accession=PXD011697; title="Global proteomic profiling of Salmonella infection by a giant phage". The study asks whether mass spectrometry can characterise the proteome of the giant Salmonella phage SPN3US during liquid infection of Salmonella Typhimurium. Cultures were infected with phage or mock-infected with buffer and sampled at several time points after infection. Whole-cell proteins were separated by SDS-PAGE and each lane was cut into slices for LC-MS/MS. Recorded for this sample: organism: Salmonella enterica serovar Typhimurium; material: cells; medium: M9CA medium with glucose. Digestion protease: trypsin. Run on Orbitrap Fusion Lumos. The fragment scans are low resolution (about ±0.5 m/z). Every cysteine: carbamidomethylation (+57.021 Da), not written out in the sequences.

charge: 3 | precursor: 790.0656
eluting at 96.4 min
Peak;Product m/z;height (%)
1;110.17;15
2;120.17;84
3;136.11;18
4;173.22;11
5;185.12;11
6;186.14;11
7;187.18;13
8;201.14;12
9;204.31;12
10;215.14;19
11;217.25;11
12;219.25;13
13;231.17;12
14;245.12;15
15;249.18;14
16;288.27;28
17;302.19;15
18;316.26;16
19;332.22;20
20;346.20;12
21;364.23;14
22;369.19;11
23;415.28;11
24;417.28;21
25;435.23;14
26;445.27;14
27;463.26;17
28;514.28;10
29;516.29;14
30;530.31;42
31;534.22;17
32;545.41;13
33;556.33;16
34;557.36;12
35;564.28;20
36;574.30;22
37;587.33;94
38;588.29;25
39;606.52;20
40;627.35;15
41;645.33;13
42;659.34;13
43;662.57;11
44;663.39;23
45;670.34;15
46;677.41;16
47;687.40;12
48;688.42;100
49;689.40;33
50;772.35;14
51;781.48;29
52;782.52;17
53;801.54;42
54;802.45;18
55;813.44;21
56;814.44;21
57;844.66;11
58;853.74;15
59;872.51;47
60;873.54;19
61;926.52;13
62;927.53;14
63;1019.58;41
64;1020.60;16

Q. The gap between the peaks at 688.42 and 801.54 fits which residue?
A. Observed difference: 113.12. Matching residue: leucine or isoleucine (L/I). Residue mass: 113.08.

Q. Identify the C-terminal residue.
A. K (lysine).

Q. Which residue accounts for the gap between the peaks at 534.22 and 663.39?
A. The observed gap, 129.17, agrees with the residue mass of glutamate (E), 129.04.

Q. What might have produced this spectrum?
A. VDFTAEPFASNGLFAITGPTGAGK (99%)

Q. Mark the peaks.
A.
120.17,imm(F)
187.18,a2 or y2-17
204.31,y2
215.14,b2
217.25,y5^2
332.22,y4
415.28,y5-18
435.23,a4
445.27,b4-18
463.26,b4
516.29,b5-18
530.31,y6
534.22,b5
587.33,y7
588.29,y7+i
645.33,b6-18
663.39,b6
670.34,y8-18
688.42,y8
689.40,y8+i
801.54,y9
802.45,y9+i
853.74,y18^2
872.51,y10
873.54,y10+i
1019.58,y11
1020.60,y11+i

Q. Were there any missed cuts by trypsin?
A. None present.

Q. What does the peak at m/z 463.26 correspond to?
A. The signal at m/z 463.26 is annotated b4: the first 4 residues (VDFT), charge 1+.